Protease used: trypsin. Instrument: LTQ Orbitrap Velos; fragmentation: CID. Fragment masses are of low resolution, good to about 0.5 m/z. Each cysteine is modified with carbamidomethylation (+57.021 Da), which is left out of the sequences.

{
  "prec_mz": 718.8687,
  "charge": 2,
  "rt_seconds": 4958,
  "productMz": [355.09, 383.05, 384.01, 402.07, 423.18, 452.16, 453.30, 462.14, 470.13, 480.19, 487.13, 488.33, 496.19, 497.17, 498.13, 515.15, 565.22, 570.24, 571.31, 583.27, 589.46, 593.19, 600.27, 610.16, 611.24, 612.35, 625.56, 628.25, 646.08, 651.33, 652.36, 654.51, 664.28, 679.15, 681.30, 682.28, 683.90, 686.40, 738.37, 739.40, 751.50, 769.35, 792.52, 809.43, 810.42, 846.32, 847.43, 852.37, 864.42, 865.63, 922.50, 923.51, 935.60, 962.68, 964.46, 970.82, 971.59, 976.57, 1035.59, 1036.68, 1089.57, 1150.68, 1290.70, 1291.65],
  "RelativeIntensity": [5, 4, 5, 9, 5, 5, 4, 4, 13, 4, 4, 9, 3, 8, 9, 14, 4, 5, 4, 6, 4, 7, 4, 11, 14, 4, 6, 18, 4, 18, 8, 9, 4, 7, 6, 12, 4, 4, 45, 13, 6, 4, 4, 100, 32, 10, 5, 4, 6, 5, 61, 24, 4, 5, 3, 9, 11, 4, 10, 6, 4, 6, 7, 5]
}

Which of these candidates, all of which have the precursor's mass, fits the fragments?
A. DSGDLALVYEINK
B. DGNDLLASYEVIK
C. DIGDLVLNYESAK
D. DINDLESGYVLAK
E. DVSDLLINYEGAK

Option B, DGNDLLASYEVIK. Matched b and y ions: 4 for A, 12 for B, 4 for C, 3 for D and 2 for E.

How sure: 0.99
Assigned peaks: {"b4-H2O": 384.01, "b4": 402.07, "a5": 487.13, "y4": 488.33, "b5-H2O": 497.17, "b5-NH3": 498.13, "b5": 515.15, "a6": 600.27, "b6-H2O": 610.16, "b6-NH3": 611.24, "b6-NH3 iso1": 612.35, "b6": 628.25, "y5": 651.33, "y5 iso1": 652.36, "b7-H2O": 681.30, "b7-NH3": 682.28, "y6": 738.37, "y6 iso1": 739.40, "b8-NH3": 769.35, "y7": 809.43, "y7 iso1": 810.42, "y8": 922.50, "y8 iso1": 923.51, "y9": 1035.59, "y9 iso1": 1036.68, "y10": 1150.68, "b12": 1290.70, "b12 iso1": 1291.65}